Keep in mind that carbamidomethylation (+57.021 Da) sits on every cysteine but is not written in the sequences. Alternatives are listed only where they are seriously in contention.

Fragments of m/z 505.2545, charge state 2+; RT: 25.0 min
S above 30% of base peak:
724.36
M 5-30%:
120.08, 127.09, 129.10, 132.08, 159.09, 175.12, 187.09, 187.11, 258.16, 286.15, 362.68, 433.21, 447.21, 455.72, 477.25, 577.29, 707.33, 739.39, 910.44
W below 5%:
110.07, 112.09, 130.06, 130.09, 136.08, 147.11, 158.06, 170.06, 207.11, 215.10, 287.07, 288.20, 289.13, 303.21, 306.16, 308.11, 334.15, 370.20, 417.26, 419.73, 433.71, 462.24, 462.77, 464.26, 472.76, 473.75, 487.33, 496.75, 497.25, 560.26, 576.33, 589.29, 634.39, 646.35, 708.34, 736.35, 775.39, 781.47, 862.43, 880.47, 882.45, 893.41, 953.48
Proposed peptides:
1) VWFCNKR, 99%
Modified residues: only the fixed ones
Molecular formula: C46H68N14O10S
Share of listed intensity explained: 65%
Cleavages seen: 6 of 6
Precursor neutral mass: 1008.494 Da
Stretches of unproven order: none
Explained peaks:
- immonium R-NH3, 112.09
- immonium F, 120.08
- immonium W, 159.09
- y1, 175.12
- a2, 258.16
- b2, 286.15
- y2, 303.21
- internal WF-CO, 306.16
- internal FC, 308.11
- internal WF, 334.15
- y5^2+, 362.68
- y3, 417.26
- y6-NH3^2+, 447.21
- y6^2+, 455.72
- y4-NH3, 560.26
- y4, 577.29
- y5-NH3, 707.33
- y5, 724.36
- y6-NH3, 893.41
- y6, 910.44

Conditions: Sample conditions: run type: standard. Fragmentation by HCD. Origin: chemical peptide synthesis.